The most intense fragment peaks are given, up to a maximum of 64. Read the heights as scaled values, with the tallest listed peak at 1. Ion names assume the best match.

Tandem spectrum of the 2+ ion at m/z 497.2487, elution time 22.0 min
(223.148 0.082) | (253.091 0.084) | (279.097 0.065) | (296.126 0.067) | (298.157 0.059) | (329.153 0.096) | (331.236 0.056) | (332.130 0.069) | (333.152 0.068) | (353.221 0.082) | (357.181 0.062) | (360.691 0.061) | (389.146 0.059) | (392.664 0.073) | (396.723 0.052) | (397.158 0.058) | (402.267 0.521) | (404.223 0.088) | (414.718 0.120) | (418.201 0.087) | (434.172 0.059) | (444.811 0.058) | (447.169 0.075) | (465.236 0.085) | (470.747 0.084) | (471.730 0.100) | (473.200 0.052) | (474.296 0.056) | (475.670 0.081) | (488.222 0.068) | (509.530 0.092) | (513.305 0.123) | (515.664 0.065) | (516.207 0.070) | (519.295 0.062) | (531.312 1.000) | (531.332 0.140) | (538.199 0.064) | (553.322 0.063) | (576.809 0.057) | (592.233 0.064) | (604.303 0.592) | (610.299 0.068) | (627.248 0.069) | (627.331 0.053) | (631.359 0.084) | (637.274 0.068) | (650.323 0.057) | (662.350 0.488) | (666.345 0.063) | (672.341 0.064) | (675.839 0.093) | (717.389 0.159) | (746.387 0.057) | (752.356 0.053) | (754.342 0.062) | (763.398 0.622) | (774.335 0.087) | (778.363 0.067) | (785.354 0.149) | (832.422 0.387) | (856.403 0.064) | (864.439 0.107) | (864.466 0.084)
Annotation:
- y3, 331.236
- y4, 402.267
- y5-H2O, 513.305
- y5, 531.312
- b5, 592.233
- y6, 662.350
- y7-NH3, 746.387
- y7, 763.398
- y8, 864.439
Best match: ETTMEALAK (99%)
Elemental formula: C41H72N10O16S; Mass error: -2.0 ppm; Explained intensity: 38%; Neutral mass: 992.483 Da; Residues the ladder does not order: L7-K9

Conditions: The biological source of the sample is Caulobacter vibrioides NA1000. Sample conditions: strain: NA1000; medium: PYE. Enzymatic digestion was performed using trypsin. MS instrument: timsTOF Pro.